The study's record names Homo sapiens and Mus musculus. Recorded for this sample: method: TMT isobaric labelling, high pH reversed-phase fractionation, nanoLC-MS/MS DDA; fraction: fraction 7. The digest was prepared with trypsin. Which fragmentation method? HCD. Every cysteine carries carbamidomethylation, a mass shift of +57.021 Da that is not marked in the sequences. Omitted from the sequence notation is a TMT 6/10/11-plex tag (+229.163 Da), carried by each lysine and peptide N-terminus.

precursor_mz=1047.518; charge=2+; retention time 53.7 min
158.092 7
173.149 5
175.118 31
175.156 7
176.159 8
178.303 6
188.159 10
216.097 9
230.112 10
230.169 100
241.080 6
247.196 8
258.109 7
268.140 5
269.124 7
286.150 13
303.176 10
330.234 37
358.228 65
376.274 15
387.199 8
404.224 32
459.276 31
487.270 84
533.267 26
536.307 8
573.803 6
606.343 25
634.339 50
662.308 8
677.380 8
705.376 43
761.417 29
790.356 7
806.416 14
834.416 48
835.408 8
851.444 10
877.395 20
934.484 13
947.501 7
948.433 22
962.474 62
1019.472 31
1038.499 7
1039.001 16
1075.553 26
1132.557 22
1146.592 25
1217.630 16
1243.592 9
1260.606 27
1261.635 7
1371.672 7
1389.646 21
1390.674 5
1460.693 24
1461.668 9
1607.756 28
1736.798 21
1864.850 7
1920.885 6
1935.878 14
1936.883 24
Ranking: {"QEFAEQLAASQEETQR": 0.99}
Mods: only the fixed ones; Calculated mass: 2093.0228 Da; Bond coverage: 15 of 15; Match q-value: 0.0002; Protein: Centrosomal protein of 131 kDa (Cep131, Q62036)
Fragment assignments: {"230.169": "tag ion", "487.270": "b2+", "358.228": "b1+", "962.474": "b6+", "634.339": "b3+", "834.416": "b5+", "705.376": "b4+", "330.234": "a1+", "404.224": "y3+", "459.276": "a2+", "1019.472": "y9+", "175.118": "y1+", "1607.756": "y14+", "1260.606": "y11+", "1075.553": "b7+", "533.267": "y4+", "1146.592": "b8+", "606.343": "a3+", "1460.693": "y13+", "1132.557": "y10+", "948.433": "y8+", "1389.646": "y12+", "1736.798": "y15+", "877.395": "y7+", "1217.630": "b9+", "1039.001": "precursor-NH3++", "806.416": "a5+", "286.150": "y2-NH3+", "934.484": "a6+", "303.176": "y2+", "230.112": "internal TQ", "1243.592": "y11-NH3+", "216.097": "internal SQ", "662.308": "y5+", "677.380": "a4+", "387.199": "y3-NH3+", "1038.499": "precursor-H2O++", "158.092": "y1-NH3+", "790.356": "y6+", "258.109": "internal EQ"}